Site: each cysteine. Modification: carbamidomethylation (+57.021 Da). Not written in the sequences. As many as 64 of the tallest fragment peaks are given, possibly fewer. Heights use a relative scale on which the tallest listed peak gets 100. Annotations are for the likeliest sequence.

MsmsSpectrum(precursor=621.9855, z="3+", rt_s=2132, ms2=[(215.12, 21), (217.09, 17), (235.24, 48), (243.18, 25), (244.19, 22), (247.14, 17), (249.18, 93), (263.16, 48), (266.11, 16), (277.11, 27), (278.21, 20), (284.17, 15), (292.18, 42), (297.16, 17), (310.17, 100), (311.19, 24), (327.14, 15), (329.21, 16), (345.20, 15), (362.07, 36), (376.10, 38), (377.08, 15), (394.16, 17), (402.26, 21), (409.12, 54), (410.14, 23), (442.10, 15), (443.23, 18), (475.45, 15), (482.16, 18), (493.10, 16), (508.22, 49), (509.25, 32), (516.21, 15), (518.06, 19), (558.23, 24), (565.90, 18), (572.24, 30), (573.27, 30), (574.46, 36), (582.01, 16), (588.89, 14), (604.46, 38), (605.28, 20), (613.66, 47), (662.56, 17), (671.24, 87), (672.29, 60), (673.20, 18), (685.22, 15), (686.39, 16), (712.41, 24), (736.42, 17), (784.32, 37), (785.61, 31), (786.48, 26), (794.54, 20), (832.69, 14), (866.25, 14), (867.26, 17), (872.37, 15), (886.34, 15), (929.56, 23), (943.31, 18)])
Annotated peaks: 310.17 [y2]; 249.18 [a2]; 671.24 [y5]; 409.12 [y3]; 508.22 [y4]; 784.32 [y6]; 277.11 [b2]; 794.54 [y13++]; 443.23 [y7++]
Interpretation: IYKTDDENTLYVVYK 0.99
Mods: none | Calculated mass: 1862.9302 Da | Bonds covered: 7 of 14 | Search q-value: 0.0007 | Source protein: Phosphoribosylaminoimidazole-succinocarboxamide synthase (purC, P12046) | Species: Bacillus subtilis

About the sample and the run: Organism: Bacillus subtilis subsp. subtilis NCIB 3610 = ATCC 6051 = DSM 10. Sample details: strain: NCIB 3610; material: pellicle biofilm cells; time: 32 h. The protein sample was treated with trypsin for digestion. The experiment used HCD for fragmentation. MS2 resolution: low (0.5 m/z tolerance).